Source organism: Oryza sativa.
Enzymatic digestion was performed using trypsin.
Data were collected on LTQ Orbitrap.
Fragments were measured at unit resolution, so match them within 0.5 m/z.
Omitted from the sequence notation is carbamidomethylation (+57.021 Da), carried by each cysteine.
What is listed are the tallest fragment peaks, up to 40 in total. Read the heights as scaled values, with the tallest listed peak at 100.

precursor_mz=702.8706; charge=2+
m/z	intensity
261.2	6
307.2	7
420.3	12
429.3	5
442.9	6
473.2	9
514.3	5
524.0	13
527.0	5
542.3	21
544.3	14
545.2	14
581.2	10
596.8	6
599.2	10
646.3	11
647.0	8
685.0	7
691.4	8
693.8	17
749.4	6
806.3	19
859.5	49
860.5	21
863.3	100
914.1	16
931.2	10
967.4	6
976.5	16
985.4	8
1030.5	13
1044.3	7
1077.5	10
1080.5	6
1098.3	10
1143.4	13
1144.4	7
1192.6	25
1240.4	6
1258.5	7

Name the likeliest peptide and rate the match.
LVDTLGGDTILCK, probability 99%

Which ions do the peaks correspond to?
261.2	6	?
307.2	7	y2
420.3	12	y3
429.3	5	b4
442.9	6	?
473.2	9	?
514.3	5	a5
524.0	13	b5-H2O
527.0	5	?
542.3	21	b5
544.3	14	?
545.2	14	?
581.2	10	b6-H2O
596.8	6	y11 2+
599.2	10	b6
646.3	11	y12 2+
647.0	8	?
685.0	7	?
691.4	8	?
693.8	17	precursor-H2O 2+
749.4	6	y6
806.3	19	y7
859.5	49	?
860.5	21	?
863.3	100	y8
914.1	16	?
931.2	10	?
967.4	6	b10-H2O
976.5	16	y9
985.4	8	b10
1030.5	13	?
1044.3	7	?
1077.5	10	y10
1080.5	6	b11-H2O
1098.3	10	b11
1143.4	13	?
1144.4	7	?
1192.6	25	y11
1240.4	6	b12-H2O
1258.5	7	b12

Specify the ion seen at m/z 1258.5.
Ion: b12. m/z: 1258.5. Corresponds to the first 12 residues (LVDTLGGDTILC), charge 1+.

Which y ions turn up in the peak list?
y2, y3, y6, y7, y8, y9, y10, y11 and y12.

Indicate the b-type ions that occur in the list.
b4, b5, b6, b10, b11 and b12.

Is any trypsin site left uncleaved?
None present.